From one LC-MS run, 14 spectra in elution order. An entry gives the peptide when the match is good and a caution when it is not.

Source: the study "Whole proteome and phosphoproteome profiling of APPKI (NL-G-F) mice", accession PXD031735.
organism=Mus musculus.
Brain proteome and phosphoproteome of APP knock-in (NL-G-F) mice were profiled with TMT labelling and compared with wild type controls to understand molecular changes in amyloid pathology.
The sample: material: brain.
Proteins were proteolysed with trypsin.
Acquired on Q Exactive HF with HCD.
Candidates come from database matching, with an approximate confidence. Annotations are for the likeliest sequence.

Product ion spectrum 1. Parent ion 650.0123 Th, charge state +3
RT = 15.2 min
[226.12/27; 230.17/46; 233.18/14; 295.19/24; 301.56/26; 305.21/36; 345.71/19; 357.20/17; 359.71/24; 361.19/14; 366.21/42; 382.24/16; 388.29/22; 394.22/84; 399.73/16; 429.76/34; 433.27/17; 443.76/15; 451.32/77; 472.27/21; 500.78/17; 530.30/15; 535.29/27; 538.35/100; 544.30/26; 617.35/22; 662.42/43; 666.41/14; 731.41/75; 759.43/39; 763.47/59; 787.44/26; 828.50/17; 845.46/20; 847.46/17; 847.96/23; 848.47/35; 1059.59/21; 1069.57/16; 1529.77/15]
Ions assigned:
226.12 int. PQ
295.19 b2 2+
305.21 cleaved tag
359.71 b3 2+
382.24 y4 2+
394.22 b4-H3PO4 2+
433.27 b1
443.76 b5-H3PO4 2+
451.32 y1
472.27 b6-H3PO4 2+
500.78 b7-H3PO4 2+
538.35 y2
544.30 b8-H3PO4 2+
617.35 parent-H3PO4 3+
666.41 y3
763.47 y4
787.44 b4-H3PO4
Matches: {"(+304.21)-QRES(+79.97)VGGSPQSK(+304.21)": "99%"}
Theoretical neutral mass: 1947.0072 Da
Bonds covered: 7 of 11
Protein: Dematin (Dmtn, Q9WV69)
Measured neutral mass: 1947.015 Da

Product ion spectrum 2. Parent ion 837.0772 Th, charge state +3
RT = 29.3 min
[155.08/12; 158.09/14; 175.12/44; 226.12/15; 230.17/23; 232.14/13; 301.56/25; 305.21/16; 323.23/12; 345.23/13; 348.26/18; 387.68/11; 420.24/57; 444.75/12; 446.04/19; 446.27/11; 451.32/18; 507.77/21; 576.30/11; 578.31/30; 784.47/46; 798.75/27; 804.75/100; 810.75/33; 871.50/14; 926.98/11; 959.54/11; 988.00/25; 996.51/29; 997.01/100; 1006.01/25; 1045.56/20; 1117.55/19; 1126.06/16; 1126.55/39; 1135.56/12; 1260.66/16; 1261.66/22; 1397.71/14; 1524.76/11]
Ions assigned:
158.09 y1-NH3
175.12 y1
226.12 int. PGA
232.14 y2
305.21 cleaved tag
345.23 y3
420.24 b1
444.75 b6 2+
446.27 y4
507.77 b8-H3PO4 2+
576.30 b9-H3PO4 2+
578.31 b3
784.47 y8
871.50 y9
996.51 y21-H3PO4 2+
1045.56 y11
1260.66 y13
1261.66 y13 iso1
1397.71 y14
Matches: {"(+304.21)-DASPGRGS(+79.97)HSQSSSPGALTLGR": "98%"}
Theoretical neutral mass: 2508.2043 Da
Bonds covered: 12 of 21
Protein: Synapsin-1 (Syn1, O88935)
Measured neutral mass: 2508.210 Da

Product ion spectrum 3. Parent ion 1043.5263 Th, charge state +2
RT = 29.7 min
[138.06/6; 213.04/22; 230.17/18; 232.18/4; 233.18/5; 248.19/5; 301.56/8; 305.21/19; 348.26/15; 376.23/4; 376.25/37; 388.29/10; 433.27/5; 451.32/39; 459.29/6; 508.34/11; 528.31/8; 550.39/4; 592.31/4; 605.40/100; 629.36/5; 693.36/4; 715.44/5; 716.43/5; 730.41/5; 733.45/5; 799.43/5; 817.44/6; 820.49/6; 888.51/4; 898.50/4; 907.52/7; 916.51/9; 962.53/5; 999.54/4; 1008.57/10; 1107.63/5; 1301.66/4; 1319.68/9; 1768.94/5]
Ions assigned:
305.21 cleaved tag
348.26 a1
376.25 b1
451.32 y1
459.29 b2-CH4SO
508.34 y2
592.31 b3-H3PO4
605.40 y3
693.36 b4-H3PO4
715.44 y4-H2O
716.43 y4-NH3
733.45 y4
820.49 y5
907.52 y6
1008.57 y7
1107.63 y8
Matches: {"(+304.21)-AM(+15.99)S(+79.97)TTSVTSSQPGK(+304.21)": "65%", "(+304.21)-AM(+15.99)ST(+79.97)TSVTSSQPGK(+304.21)": "20%", "(+304.21)-AM(+15.99)STT(+79.97)SVTSSQPGK(+304.21)": "10%", "(+304.21)-AM(+15.99)STTS(+79.97)VTSSQPGK(+304.21)": "5%"}
Same sequence; the site is what is uncertain.
Protein: Drebrin-like protein (Dbnl, Q62418)
Measured neutral mass: 2085.038 Da

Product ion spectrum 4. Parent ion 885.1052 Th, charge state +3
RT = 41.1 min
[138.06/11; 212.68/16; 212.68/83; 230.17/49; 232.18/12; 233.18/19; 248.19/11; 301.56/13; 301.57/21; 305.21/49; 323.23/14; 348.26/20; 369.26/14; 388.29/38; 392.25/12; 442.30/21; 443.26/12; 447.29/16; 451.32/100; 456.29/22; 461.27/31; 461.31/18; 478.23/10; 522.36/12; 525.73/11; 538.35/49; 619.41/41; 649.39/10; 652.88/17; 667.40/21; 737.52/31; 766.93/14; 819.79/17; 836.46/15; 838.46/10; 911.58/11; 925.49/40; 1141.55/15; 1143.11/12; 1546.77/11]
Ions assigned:
305.21 cleaved tag
369.26 b1 2+
447.29 b3-H2O 2+
451.32 y1
456.29 b3 2+
538.35 y2
649.39 y3-H2O
667.40 y3
737.52 b1
838.46 y5
911.58 b3
925.49 y6
Matches: {"(+304.21)-K(+304.21)SSPS(+79.97)TGS(+79.97)LDSGNESK(+304.21)": "25%", "(+304.21)-K(+304.21)SSPST(+79.97)GS(+79.97)LDSGNESK(+304.21)": "20%", "(+304.21)-K(+304.21)SSPS(+79.97)T(+79.97)GSLDSGNESK(+304.21)": "20%", "(+304.21)-K(+304.21)SS(+79.97)PSTGS(+79.97)LDSGNESK(+304.21)": "10%"}
Same sequence; the site is what is uncertain.
Measured neutral mass: 2652.294 Da

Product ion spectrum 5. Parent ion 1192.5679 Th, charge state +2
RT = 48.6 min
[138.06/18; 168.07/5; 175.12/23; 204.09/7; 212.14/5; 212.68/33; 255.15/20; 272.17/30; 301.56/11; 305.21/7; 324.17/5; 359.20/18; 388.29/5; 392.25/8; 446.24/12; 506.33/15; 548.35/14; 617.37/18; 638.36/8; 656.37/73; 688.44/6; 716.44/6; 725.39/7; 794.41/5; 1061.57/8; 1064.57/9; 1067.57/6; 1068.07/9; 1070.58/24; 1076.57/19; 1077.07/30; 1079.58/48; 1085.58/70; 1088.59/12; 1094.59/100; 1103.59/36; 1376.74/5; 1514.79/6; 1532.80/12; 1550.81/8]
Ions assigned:
175.12 y1
255.15 y2-NH3
272.17 y2
305.21 cleaved tag
359.20 y3
392.25 b1
446.24 y4
548.35 b2
617.37 b3-H3PO4
638.36 y6-H2O
656.37 y6
716.44 b4-H3PO4
725.39 y7-H3PO4
1376.74 b12-H3PO4
Matches: {"(+304.21)-SRS(+79.97)VSGASTGLSSS(+79.97)PLSSPR": "60%", "(+304.21)-SRSVS(+79.97)GASTGLSSS(+79.97)PLSSPR": "10%", "(+304.21)-SRSVSGAS(+79.97)TGLSSS(+79.97)PLSSPR": "10%", "(+304.21)-SRSVSGASTGLS(+79.97)SS(+79.97)PLSSPR": "5%"}
Same sequence; the site is what is uncertain.
Protein: Serine/threonine-protein kinase BRSK1 (Brsk1, Q5RJI5)
Measured neutral mass: 2383.121 Da

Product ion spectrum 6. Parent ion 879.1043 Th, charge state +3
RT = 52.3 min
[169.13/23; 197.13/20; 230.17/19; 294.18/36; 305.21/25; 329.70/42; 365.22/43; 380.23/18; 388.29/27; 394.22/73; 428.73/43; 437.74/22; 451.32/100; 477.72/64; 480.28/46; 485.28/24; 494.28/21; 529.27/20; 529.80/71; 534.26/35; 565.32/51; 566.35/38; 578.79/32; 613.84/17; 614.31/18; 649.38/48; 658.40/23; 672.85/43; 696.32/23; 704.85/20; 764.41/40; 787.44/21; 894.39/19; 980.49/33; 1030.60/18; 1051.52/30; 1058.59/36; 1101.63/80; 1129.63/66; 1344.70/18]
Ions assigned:
169.13 int. PV-CO
197.13 int. PV
294.18 int. PPV
305.21 cleaved tag
329.70 b3-H3PO4 2+
365.22 int. APPV
394.22 b4-H3PO4 2+
437.74 b5-H3PO4 2+
451.32 y1
477.72 b5-H2O 2+
494.28 b6-H3PO4 2+
529.80 b7-H3PO4 2+
534.26 b6-H2O 2+
565.32 b8-H3PO4 2+
566.35 y2
578.79 b7 2+
613.84 b9-H3PO4 2+
614.31 b8 2+
649.38 y3-CH4SO
658.40 b3-H3PO4
672.85 y10-CH4SO 2+
704.85 y10 2+
764.41 y4-CH4SO
787.44 b4-H3PO4
980.49 y6-CH4SO
1051.52 y7-CH4SO
1058.59 b7-H3PO4
1129.63 b8-H3PO4
1344.70 y10-CH4SO
Matches: {"(+304.21)-RQS(+79.97)ESIAAPPVASEDM(+15.99)DK(+304.21)": "99%"}
Theoretical neutral mass: 2634.2857 Da
Bonds covered: 4 of 17
Protein: DmX-like protein 2 (Dmxl2, Q8BPN8)
Measured neutral mass: 2634.291 Da

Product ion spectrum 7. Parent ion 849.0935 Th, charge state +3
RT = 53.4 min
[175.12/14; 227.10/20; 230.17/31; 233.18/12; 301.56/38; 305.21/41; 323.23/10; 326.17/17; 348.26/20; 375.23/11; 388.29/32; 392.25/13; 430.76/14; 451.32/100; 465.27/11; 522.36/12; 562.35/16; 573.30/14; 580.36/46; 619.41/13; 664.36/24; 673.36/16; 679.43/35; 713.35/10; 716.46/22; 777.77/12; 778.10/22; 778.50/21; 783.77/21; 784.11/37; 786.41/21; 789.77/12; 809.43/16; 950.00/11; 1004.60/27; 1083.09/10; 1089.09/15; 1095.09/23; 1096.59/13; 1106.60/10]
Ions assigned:
305.21 cleaved tag
326.17 int. PEV
392.25 b1
430.76 b5-H3PO4 2+
451.32 y1
562.35 y2-H2O
580.36 y2
679.43 y3
778.50 y4
1004.60 y6
Matches: {"(+304.21)-SSRRS(+79.97)SSELS(+79.97)PEVVEK(+304.21)": "40%", "(+304.21)-SS(+79.97)RRSSSELS(+79.97)PEVVEK(+304.21)": "20%", "(+304.21)-SSRRS(+79.97)SS(+79.97)ELSPEVVEK(+304.21)": "5%", "(+304.21)-SSRRSSS(+79.97)ELS(+79.97)PEVVEK(+304.21)": "5%"}
Same sequence; the site is what is uncertain.
Measured neutral mass: 2544.259 Da

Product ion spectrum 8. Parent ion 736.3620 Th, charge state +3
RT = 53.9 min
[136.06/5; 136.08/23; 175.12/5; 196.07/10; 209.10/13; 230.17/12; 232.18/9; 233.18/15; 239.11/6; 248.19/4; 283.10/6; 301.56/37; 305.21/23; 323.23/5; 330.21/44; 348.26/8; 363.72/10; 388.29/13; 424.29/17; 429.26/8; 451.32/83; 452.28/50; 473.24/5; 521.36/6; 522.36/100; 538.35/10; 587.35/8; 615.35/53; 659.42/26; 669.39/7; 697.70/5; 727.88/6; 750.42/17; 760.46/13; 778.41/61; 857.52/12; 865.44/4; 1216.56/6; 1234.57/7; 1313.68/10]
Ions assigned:
136.08 Y immonium
209.10 int. HA
239.11 int. TH
305.21 cleaved tag
330.21 y3 2+
424.29 a1
429.26 y5 2+
451.32 y1
452.28 b1
522.36 y2
587.35 a2
615.35 b2
659.42 y3
750.42 a3
760.46 y4
778.41 b3
857.52 y5
865.44 b4
Matches: {"(+304.21)-FYYSSGSSS(+79.97)PTHAK(+304.21)": "40%", "(+304.21)-FYYSS(+79.97)GSSSPTHAK(+304.21)": "25%", "(+304.21)-FYYSSGS(+79.97)SSPTHAK(+304.21)": "20%", "(+304.21)-FYYSSGSS(+79.97)SPTHAK(+304.21)": "15%"}
Same sequence; the site is what is uncertain.
Protein: Claudin-11 (Cldn11, Q60771)
Measured neutral mass: 2206.064 Da

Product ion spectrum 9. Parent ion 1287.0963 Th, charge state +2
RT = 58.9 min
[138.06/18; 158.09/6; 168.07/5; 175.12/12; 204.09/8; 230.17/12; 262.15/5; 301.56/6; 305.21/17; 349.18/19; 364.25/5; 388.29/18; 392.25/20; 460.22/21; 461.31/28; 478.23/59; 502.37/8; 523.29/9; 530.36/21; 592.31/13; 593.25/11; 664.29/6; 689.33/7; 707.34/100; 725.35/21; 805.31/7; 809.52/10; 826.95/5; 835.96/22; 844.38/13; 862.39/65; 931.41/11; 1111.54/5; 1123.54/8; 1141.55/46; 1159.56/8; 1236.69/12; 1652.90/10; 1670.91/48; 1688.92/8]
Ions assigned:
158.09 y1-NH3
175.12 y1
262.15 y2
305.21 cleaved tag
349.18 y3
364.25 a1
392.25 b1
460.22 y4-H2O
478.23 y4
502.37 int. PK(+304.21)-CO
523.29 b2
530.36 int. PK(+304.21)
592.31 b3-H3PO4
593.25 y5
664.29 y6
707.34 b4-H3PO4
805.31 b4
835.96 y13-H3PO4 2+
844.38 y8-H2O
862.39 y8
931.41 y9-H3PO4
1141.55 y11-H3PO4
1236.69 b6-H3PO4
1670.91 y13-H3PO4
Matches: {"(+304.21)-SMS(+79.97)DPK(+304.21)PLS(+79.97)PTADESSR": "98%"}
Theoretical neutral mass: 2572.1778 Da
Bonds covered: 10 of 16
Protein: Protein piccolo (Pclo, Q9QYX7)
Measured neutral mass: 2572.178 Da

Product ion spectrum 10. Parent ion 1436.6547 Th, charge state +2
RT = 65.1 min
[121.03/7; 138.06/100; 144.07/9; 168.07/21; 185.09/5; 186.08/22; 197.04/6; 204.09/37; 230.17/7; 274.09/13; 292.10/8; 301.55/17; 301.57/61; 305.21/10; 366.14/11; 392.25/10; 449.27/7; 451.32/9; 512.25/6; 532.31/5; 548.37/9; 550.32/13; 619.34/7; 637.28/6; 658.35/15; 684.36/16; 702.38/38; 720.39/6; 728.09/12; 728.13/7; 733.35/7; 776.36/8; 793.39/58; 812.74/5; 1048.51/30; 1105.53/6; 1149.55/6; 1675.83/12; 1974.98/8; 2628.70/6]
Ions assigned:
305.21 cleaved tag
392.25 b1
449.27 b2
512.25 y4
532.31 b3-H2O
550.32 b3
619.34 b4-H3PO4
720.39 b5-H3PO4
776.36 y7-NH3
793.39 y7
1048.51 y10
1149.55 y11
1675.83 y17
Matches: {"(+304.21)-SGTS(+79.97)TPTT(+79.97)PGSTAITPGTPPSYSSR": "30%", "(+304.21)-SGTST(+79.97)PTT(+79.97)PGSTAITPGTPPSYSSR": "25%", "(+304.21)-SGTS(+79.97)T(+79.97)PTTPGSTAITPGTPPSYSSR": "10%", "(+304.21)-SGTS(+79.97)TPT(+79.97)TPGSTAITPGTPPSYSSR": "5%"}
Same sequence; the site is what is uncertain.
Measured neutral mass: 2871.295 Da

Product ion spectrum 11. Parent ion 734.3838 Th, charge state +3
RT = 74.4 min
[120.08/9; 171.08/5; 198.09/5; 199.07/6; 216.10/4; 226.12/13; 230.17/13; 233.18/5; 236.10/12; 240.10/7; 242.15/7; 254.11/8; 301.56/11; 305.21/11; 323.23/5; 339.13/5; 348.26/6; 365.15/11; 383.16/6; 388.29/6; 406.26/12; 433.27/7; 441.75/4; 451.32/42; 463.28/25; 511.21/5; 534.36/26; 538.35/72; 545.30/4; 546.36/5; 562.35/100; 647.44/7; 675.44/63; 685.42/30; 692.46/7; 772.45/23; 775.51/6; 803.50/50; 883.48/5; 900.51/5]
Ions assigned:
120.08 F immonium
198.09 int. QS-H2O
216.10 int. QS
242.15 int. IQ
305.21 cleaved tag
406.26 b1
441.75 y5-H2O 2+
451.32 y1
463.28 b2
534.36 a3
538.35 y2
562.35 b3
647.44 a4
675.44 b4
685.42 y3
772.45 y4
775.51 a5
803.50 b5
883.48 y5-NH3
900.51 y5
Matches: {"(+304.21)-TGVIQTS(+79.97)TEQSFSK(+304.21)": "65%", "(+304.21)-TGVIQT(+79.97)STEQSFSK(+304.21)": "20%", "(+304.21)-TGVIQTST(+79.97)EQSFSK(+304.21)": "15%"}
Same sequence; the site is what is uncertain.
Protein: Microtubule-associated protein 2 (Map2, P20357)
Measured neutral mass: 2200.130 Da

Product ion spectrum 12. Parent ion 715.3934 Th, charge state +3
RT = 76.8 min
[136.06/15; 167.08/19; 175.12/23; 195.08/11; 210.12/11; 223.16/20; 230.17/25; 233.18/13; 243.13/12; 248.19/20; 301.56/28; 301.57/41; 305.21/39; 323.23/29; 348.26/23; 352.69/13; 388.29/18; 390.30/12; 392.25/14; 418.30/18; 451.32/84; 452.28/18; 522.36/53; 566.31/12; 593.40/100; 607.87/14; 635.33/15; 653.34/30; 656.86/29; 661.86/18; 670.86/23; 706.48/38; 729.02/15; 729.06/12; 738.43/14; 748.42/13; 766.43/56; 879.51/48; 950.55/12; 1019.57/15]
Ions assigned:
305.21 cleaved tag
392.25 b1
451.32 y1
522.36 y2
566.31 b3
593.40 y3
635.33 b4-H2O
653.34 b4
670.86 b11-H3PO4 2+
706.48 y4
738.43 a5
748.42 b5-H2O
766.43 b5
879.51 b6
950.55 b7
1019.57 b8-H3PO4
Matches: {"(+304.21)-SSSSLLAS(+79.97)PSHIAAK(+304.21)": "70%", "(+304.21)-SSSSLLASPS(+79.97)HIAAK(+304.21)": "30%"}
Same sequence; the site is what is uncertain.
Protein: Extended synaptotagmin-2 (Esyt2, Q3TZZ7)
Measured neutral mass: 2143.158 Da

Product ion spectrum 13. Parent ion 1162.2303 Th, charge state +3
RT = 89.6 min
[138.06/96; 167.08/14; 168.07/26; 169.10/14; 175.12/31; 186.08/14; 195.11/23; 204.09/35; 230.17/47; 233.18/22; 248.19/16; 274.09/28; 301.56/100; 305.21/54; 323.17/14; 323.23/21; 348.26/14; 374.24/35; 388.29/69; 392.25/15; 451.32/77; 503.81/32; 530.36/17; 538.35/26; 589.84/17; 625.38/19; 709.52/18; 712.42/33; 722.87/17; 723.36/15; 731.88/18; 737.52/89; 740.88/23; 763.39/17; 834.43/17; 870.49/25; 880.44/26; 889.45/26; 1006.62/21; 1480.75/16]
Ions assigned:
305.21 cleaved tag
451.32 y1
503.81 b4 2+
538.35 y2
589.84 b6 2+
625.38 y3
709.52 a1
712.42 y4
731.88 y13-H2O 2+
737.52 b1
740.88 y13 2+
870.49 y6
880.44 b11-H3PO4 2+
1006.62 b4
1480.75 y13
Matches: {"(+304.21)-K(+304.21)PGDGDS(+79.97)FYSDFPPGGSTNSASSSK(+304.21)": "45%", "(+304.21)-K(+304.21)PGDGDSFYS(+79.97)DFPPGGSTNSASSSK(+304.21)": "35%"}
Same sequence; the site is what is uncertain.
Protein: Disintegrin and metalloproteinase domain-containing protein 22 (Adam22, Q9R1V6)
Measured neutral mass: 3483.669 Da

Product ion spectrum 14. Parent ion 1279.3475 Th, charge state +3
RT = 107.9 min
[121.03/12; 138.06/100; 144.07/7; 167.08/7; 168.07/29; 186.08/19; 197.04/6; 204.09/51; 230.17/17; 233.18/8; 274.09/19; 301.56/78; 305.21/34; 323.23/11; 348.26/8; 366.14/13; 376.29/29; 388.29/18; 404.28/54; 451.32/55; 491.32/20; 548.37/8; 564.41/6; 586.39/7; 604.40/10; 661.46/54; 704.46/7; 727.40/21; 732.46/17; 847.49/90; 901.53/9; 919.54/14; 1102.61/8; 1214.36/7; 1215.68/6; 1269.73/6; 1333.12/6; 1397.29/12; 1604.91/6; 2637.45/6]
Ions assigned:
305.21 cleaved tag
376.29 a1
404.28 b1
451.32 y1
491.32 b2
564.41 y2
586.39 b3-H2O
604.40 b3
661.46 y3
704.46 a4
732.46 b4
847.49 b5
901.53 y5-H2O
919.54 y5
1102.61 b8
1215.68 b9
Matches: {"(+304.21)-VSLQDPSALATS(+79.97)K(+304.21)ESS(+79.97)K(+304.21)DEEPLK(+304.21)": "15%", "(+304.21)-VSLQDPSALATS(+79.97)K(+304.21)ES(+79.97)SK(+304.21)DEEPLK(+304.21)": "15%", "(+304.21)-VSLQDPSALATSK(+304.21)ES(+79.97)S(+79.97)K(+304.21)DEEPLK(+304.21)": "15%", "(+304.21)-VSLQDPSALAT(+79.97)SK(+304.21)ESS(+79.97)K(+304.21)DEEPLK(+304.21)": "15%"}
Same sequence; the site is what is uncertain.
Measured neutral mass: 3835.021 Da